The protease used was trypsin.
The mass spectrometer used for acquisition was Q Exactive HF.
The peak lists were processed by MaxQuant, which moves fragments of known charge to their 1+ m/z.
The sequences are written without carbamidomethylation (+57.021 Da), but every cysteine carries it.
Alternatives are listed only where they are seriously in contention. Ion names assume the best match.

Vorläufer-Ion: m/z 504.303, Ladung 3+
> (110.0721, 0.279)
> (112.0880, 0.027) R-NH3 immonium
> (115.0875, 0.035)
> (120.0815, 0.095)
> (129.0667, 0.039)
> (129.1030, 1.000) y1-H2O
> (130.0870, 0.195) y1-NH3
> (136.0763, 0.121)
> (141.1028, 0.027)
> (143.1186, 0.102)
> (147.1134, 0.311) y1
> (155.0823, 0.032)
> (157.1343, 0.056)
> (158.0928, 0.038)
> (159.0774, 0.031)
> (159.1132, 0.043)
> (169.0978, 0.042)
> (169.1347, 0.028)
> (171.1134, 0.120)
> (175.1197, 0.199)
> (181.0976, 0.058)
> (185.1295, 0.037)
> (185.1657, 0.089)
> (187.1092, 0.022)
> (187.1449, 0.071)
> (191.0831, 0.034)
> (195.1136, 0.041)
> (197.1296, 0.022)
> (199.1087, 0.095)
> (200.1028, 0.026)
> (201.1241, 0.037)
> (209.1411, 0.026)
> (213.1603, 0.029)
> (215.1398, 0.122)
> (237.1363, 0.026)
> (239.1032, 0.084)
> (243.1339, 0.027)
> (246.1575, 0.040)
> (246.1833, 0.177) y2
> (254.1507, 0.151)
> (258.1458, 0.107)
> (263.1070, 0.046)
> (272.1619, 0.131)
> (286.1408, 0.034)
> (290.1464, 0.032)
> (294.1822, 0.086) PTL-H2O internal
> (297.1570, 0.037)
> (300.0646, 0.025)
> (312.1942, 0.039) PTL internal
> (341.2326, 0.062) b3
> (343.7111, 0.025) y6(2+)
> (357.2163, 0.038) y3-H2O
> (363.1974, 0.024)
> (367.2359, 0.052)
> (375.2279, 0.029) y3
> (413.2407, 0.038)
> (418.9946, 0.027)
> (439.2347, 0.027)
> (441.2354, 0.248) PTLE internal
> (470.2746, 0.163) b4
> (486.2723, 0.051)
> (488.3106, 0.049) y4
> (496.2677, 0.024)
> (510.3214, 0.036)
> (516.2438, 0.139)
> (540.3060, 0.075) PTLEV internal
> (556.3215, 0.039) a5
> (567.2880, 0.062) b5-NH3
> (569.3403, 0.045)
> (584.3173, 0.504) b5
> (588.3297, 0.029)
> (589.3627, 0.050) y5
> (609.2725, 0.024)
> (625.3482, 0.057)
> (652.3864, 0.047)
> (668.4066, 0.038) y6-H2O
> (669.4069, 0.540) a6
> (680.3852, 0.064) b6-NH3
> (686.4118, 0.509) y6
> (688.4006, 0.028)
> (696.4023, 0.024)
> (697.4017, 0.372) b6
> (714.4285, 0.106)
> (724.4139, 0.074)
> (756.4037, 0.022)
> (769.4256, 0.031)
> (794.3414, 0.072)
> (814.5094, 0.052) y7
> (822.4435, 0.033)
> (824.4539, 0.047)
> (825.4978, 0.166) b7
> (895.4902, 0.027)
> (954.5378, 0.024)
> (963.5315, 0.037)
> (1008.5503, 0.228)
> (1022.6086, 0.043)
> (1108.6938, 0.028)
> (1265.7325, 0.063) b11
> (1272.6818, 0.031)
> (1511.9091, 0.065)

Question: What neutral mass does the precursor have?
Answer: Mass (neutral) 1509.887 Da, computed as (m/z − 1.00728) × 3.

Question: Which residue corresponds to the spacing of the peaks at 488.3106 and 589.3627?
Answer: That is a gap of 101.0521, so it matches threonine (T) (residue mass 101.0477).

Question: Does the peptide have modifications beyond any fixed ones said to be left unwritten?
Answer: No modifications to list.

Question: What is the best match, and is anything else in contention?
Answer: RALENIKPTLEVK, 99%

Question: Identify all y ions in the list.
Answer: y1, y2, y3, y4, y5, y6 and y7.

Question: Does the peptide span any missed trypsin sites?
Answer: The count is 1, after R1.

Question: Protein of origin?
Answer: Small ribosomal subunit protein uS7 (rpsG, A0ABY3Z3I8), residues 64 to 76.

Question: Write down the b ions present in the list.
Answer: b3, b4, b5, b6, b7 and b11.